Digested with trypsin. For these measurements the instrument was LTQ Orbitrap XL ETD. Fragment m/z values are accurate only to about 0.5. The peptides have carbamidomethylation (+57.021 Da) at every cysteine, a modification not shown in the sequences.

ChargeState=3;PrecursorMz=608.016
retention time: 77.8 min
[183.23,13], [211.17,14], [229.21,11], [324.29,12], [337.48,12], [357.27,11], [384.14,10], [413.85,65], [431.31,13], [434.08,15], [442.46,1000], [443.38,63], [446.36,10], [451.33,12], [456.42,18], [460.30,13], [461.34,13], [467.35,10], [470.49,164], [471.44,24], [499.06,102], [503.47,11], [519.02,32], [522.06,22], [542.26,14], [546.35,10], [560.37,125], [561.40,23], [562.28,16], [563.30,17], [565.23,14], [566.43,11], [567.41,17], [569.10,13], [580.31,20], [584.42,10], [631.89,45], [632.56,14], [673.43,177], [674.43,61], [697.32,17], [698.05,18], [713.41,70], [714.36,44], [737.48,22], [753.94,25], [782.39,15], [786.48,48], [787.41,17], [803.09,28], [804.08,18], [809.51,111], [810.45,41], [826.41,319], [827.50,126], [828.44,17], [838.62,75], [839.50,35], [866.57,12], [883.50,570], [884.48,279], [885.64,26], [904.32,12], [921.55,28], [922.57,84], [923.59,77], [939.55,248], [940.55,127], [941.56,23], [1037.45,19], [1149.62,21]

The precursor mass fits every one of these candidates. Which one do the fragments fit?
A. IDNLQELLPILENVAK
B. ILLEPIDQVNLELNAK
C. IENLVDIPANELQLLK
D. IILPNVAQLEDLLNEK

Result: A, IDNLQELLPILENVAK.

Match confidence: 0.99
Ion assignments: 442.46 is y(8)^2, 470.49 is b(8)^2, 499.06 is y(9)^2, 519.02 is b(9)^2, 560.37 is y(5), 561.40 is y(5) iso1, 631.89 is b(11)^2, 673.43 is y(6), 674.43 is y(6) iso1, 713.41 is b(6), 786.48 is y(7), 787.41 is y(7) iso1, 803.09 is b(14)^2, 809.51 is b(7)-17, 810.45 is b(7)-17 iso1, 826.41 is b(7), 827.50 is b(7) iso1, 838.62 is b(15)^2, 883.50 is y(8), 884.48 is y(8) iso1, 921.55 is b(8)-18, 922.57 is b(8)-17, 939.55 is b(8), 940.55 is b(8) iso1, 1149.62 is b(10)